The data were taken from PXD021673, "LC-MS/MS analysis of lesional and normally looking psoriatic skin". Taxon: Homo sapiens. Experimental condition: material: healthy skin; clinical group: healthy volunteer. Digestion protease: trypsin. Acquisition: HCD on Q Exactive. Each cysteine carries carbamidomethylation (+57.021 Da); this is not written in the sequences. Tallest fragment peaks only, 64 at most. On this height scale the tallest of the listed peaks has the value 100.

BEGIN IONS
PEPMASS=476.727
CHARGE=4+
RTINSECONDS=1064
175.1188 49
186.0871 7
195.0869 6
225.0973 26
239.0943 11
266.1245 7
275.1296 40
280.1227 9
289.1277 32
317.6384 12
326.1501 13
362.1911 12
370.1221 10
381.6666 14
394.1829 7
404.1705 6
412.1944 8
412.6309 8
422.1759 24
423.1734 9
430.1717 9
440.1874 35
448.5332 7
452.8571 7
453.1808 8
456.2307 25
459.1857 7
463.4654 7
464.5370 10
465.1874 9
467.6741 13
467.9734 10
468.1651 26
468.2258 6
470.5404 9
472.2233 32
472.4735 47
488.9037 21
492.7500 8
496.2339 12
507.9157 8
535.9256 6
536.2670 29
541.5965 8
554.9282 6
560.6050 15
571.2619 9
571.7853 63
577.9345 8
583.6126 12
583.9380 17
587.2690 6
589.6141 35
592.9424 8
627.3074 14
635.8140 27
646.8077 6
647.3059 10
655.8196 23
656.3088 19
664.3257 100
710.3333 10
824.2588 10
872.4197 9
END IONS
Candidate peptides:
- HSGTGHGQASSAVRDSGHR - 0.99
Molecular formula: C74H118N32O28
Monoisotopic mass: 1902.8793 Da
Bonds covered: 13 of 18
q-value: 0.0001
From protein: Filaggrin (FLG, P20930)
Organism: Homo sapiens
Observed mass: 1902.879 Da
Peaks accounted for:
m/z 175.1188: y1 +R
m/z 456.2307: y4 +SGH
m/z 571.2619: y5 +D
m/z 492.7500: y9^2
m/z 536.2670: y10^2 +S
m/z 571.7853: y11^2 +A
m/z 635.8140: y12^2 +Q
m/z 664.3257: y13^2 +G
m/z 488.9037: y14^3 +H
m/z 507.9157: y15^3 +G
m/z 541.5965: y16^3 +T
m/z 560.6050: y17^3 +G
m/z 589.6141: y18^3 +S
m/z 225.0973: b2 +HS
m/z 440.1874: b5 +GTG
m/z 289.1277: b6^2 +H
m/z 317.6384: b7^2 +G
m/z 381.6666: b8^2 +Q
m/z 710.3333: y6-NH3
m/z 627.3074: y12-NH3^2
m/z 655.8196: y13-NH3^2
m/z 422.1759: b5-H2O
m/z 280.1227: b6-H2O^2
m/z 412.1944: a5
m/z 472.2233: precursor-H2O^4
m/z 472.4735: precursor-NH3^4
m/z 186.0871: internal GQ
m/z 195.0869: internal GH
m/z 394.1829: internal HGQA